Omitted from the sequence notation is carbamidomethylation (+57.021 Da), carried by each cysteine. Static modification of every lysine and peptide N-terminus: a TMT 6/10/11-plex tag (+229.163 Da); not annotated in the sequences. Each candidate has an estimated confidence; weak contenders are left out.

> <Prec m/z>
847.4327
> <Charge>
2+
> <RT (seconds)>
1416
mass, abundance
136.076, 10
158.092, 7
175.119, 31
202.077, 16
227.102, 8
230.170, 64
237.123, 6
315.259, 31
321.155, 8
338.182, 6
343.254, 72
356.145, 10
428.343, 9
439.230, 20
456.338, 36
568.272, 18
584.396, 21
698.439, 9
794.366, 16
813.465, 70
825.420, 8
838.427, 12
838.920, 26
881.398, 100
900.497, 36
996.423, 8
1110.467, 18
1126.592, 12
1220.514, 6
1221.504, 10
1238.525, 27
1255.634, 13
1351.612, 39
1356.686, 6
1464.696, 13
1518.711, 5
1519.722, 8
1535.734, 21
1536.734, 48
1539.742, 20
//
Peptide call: LIQNDSPEETYR (99%)
Theoretical neutral mass: 1692.8522 Da
Precursor mass error: -0.8 ppm
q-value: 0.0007
Protein: ABC transporter ATP-binding protein (EU348_15370, A0A411DQ50)
Precursor neutral mass: 1692.851 Da
Ions assigned: {"y7": 881.398, "b1": 343.254, "b5": 813.465, "intact tag": 230.170, "y11": 1351.612, "b2": 456.338, "b6": 900.497, "y1": 175.119, "a1": 315.259, "y10": 1238.525, "p-NH3^2": 838.920, "b3": 584.396, "y3": 439.230, "y4": 568.272, "y9": 1110.467, "y6": 794.366, "b9": 1255.634, "p-H2O^2": 838.427, "b8": 1126.592, "int PEE": 356.145, "Imm-Y": 136.076, "y10-NH3": 1221.504, "a2": 428.343, "b4": 698.439, "y2-NH3": 321.155, "int PE": 227.102, "y8": 996.423, "y1-NH3": 158.092, "y10-H2O": 1220.514, "y2": 338.182, "b10": 1356.686}

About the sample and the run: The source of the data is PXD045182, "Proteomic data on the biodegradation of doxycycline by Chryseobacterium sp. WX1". Species sampled: Chryseobacterium sp. P567. Sample details: strain: WX1; material: cells; time: 24 h; medium: doxycycline degradation medium. Enzyme used for proteolysis: trypsin. Precursors were fragmented using HCD; instrument: Orbitrap Exploris 480.